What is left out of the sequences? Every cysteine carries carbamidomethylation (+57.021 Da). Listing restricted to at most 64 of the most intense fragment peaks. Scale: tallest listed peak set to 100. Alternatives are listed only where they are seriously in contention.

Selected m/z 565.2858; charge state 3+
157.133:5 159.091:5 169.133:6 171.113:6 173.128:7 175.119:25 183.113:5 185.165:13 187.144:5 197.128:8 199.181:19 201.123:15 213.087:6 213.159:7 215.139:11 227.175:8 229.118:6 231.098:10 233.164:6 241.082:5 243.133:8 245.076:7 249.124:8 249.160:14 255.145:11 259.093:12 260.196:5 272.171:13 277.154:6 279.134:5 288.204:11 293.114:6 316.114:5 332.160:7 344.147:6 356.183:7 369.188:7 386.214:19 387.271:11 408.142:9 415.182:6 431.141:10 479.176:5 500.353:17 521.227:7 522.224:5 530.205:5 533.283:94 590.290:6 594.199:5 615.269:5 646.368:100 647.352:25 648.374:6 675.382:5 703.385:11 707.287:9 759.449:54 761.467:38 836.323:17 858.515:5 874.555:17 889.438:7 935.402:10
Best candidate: IYEDADEVIIFNPR 99%
Modified residues: none
Chemical formula: C77H116N18O25
Precursor error: -0.2 ppm
Backbone bonds with an ion: 10 of 13
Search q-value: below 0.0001
Protein: DNA-directed RNA polymerase subunit beta' (rpoC, O67763)
Precursor neutral mass: 1692.836 Da
Matched peaks:
157.133 5 ?
159.091 5 ?
169.133 6 ?
171.113 6 ?
173.128 7 ?
175.119 25 y1
183.113 5 ?
185.165 13 int(VI-CO)
187.144 5 ?
197.128 8 ?
199.181 19 int(II-CO)
201.123 15 int(EV-CO)
213.087 6 ?
213.159 7 int(VI)
215.139 11 ?
227.175 8 int(II)
229.118 6 int(EV)
231.098 10 ?
233.164 6 ?
241.082 5 ?
243.133 8 ?
245.076 7 int(ED)
249.124 8 ?
249.160 14 a2
255.145 11 y2-NH3
259.093 12 ?
260.196 5 ?
272.171 13 y2
277.154 6 b2
279.134 5 ?
288.204 11 ?
293.114 6 int(YE)
316.114 5 int(EDA)
332.160 7 ?
344.147 6 int(DEV)
356.183 7 ?
369.188 7 y3-NH3
386.214 19 y3
387.271 11 ?
408.142 9 int(YED)
415.182 6 int(ADEV)
431.141 10 int(EDAD)
479.176 5 int(YEDA)
500.353 17 ?
521.227 7 b4
522.224 5 ?
530.205 5 ?
533.283 94 y4
590.290 6 ?
594.199 5 ?
615.269 5 ?
646.368 100 y5
647.352 25 ?
648.374 6 ?
675.382 5 ?
703.385 11 ?
707.287 9 b6
759.449 54 y6
761.467 38 ?
836.323 17 b7
858.515 5 y7
874.555 17 ?
889.438 7 ?
935.402 10 b8

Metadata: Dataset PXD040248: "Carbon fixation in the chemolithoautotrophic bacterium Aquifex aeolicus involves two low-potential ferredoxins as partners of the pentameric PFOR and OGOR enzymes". Species of origin: Aquifex aeolicus. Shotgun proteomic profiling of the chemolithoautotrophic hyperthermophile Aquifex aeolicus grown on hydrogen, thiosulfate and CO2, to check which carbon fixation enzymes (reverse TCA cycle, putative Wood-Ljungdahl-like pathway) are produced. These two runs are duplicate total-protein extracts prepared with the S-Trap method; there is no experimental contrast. Experimental condition: strain: VF5; material: cells; medium: SME mineral medium with thiosulfate under H2/CO2; time: late exponential phase; extract: total protein extract (5% SDS), S-Trap digestion. The digesting enzyme was trypsin. Fragmentation was carried out by HCD, with Q Exactive as the instrument.